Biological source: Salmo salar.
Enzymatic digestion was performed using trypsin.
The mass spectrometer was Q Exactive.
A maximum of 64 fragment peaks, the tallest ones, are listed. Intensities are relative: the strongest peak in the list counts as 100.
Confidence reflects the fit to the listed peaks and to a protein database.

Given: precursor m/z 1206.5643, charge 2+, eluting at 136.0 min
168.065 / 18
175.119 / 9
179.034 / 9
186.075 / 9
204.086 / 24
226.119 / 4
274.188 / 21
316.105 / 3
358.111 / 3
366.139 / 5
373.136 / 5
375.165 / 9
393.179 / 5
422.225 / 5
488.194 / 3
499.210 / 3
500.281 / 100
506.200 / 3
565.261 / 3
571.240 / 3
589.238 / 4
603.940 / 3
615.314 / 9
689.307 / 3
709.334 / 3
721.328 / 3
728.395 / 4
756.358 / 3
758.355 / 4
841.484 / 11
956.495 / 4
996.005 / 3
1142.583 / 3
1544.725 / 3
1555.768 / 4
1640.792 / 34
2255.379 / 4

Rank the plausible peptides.
GSFTMFTPSNEAWDLLDPEVR, 0.99

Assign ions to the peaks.
y1 at 175.119 | y2 at 274.188 | b4-H2O at 375.165 | b4 at 393.179 | y4 at 500.281 | b5-H2O at 506.200 | y5 at 615.314 | y6 at 728.395 | y7 at 841.484 | y8 at 956.495 | y9 at 1142.583 | y14 at 1640.792